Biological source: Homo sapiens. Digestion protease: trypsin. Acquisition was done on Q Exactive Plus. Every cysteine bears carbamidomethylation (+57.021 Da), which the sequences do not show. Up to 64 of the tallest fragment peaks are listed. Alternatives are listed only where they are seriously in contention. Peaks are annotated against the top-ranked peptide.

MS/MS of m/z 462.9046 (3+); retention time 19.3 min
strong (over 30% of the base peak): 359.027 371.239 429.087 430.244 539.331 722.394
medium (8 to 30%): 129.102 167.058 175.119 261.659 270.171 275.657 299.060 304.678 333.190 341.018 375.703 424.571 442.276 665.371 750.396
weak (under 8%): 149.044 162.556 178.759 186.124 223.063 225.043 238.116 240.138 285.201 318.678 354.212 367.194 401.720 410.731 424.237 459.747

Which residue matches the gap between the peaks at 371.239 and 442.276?
With a residue mass of 71.037, alanine (A) matches the gap of 71.037.

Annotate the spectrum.
- 175.12: y_1 +R
- 371.24: y_3 +PV
- 186.12: y_3++
- 442.28: y_4 +A
- 539.33: y_5 +P
- 270.17: y_5++
- 285.20: b_2 +RK
- 354.21: y_3-NH3
- 261.66: y_5-NH3++
- 304.68: y_6-H3PO4++
- 665.37: y_7-H3PO4
- 333.19: y_7-H3PO4++
- 722.39: y_8-H3PO4
- 240.14: b_4-NH3++
- 275.66: b_5-NH3++
- 750.40: b_8-H3PO4
- 375.70: b_8-H3PO4++
- 459.75: b_10-H3PO4++
- 430.24: precursor-H3PO4+++

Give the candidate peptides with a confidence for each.
1) RKPNAGGS(+79.97)PAPVR (prob. 99%)

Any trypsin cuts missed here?
1, C-terminal to R1.

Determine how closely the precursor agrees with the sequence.
theoretical_mz=462.9049; error=-0.7 ppm.

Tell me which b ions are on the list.
b2.